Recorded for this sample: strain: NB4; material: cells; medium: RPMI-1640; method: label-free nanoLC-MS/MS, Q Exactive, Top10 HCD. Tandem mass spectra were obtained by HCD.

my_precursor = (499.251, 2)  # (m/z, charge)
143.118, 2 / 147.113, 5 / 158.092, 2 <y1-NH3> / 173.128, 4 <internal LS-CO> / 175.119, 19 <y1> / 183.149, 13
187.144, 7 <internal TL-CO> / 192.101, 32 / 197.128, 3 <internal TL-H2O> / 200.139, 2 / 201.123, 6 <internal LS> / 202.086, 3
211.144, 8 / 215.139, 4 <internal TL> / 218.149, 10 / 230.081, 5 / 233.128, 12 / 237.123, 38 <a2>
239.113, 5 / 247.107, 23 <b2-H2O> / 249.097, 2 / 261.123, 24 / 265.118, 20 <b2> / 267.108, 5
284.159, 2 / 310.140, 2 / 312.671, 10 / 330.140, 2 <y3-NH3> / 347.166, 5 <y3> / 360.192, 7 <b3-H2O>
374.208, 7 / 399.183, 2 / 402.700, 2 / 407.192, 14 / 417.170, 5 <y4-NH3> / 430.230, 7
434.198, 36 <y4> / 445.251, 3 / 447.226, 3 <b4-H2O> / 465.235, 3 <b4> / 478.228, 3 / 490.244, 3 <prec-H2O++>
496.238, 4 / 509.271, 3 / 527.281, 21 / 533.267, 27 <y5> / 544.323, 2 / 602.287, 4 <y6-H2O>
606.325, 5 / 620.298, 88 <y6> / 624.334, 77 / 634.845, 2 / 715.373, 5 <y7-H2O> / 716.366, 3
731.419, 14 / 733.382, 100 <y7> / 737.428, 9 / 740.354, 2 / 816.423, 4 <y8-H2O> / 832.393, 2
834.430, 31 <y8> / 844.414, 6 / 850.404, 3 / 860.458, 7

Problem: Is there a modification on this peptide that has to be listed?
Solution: The answer is no.

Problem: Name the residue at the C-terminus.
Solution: That is arginine (R).

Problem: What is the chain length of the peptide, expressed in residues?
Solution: 9 amino acid residues.

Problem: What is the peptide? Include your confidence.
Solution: YTLSVSGDR 0.99
Probably co-isolated: YPIPPPDAK, 2+, precursor 499.27. Ions: y1 147.113, y2 218.149, b2 261.123, b3 374.208, y4 430.230, y5 527.281, y6 624.334